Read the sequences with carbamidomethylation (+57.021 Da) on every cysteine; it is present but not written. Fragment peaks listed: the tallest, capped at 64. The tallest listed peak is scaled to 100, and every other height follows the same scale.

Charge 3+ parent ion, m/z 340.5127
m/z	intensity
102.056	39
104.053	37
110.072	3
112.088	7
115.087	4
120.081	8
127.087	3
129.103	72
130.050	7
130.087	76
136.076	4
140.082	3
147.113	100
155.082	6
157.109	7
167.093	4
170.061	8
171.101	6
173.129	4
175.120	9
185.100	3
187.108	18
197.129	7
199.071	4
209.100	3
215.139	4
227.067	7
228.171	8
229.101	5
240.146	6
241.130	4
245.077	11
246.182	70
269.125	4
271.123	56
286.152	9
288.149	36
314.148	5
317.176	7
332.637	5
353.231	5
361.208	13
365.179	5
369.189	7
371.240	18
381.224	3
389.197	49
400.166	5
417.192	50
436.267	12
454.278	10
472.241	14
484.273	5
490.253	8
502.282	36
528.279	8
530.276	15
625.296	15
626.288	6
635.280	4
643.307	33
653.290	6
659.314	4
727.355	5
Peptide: MRELEDVK 0.99
Chemical formula: C42H74N12O15S; Calculated mass: 1018.5117 Da; Matched intensity: 72%; Backbone bonds with an ion: 6 of 7; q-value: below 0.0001; Residues the ladder does not order: M1-R2
Peak assignments:
m/z 147.113: y1
m/z 246.182: y2
m/z 361.208: y3
m/z 490.253: y4
m/z 288.149: b2
m/z 417.192: b3
m/z 209.100: b3++
m/z 530.276: b4
m/z 659.314: b5
m/z 129.103: y1-H2O
m/z 130.087: y1-NH3
m/z 228.171: y2-H2O
m/z 472.241: y4-H2O
m/z 271.123: b2-NH3
m/z 400.166: b3-NH3
m/z 389.197: a3
m/z 502.282: a4
m/z 227.067: ED-H2O internal
m/z 245.077: ED internal
m/z 286.152: RE internal
m/z 528.279: RELE internal
m/z 102.056: imm E
m/z 104.053: imm M
m/z 112.088: imm R-NH3

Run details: Digestion enzyme: trypsin. Data were collected on Q Exactive.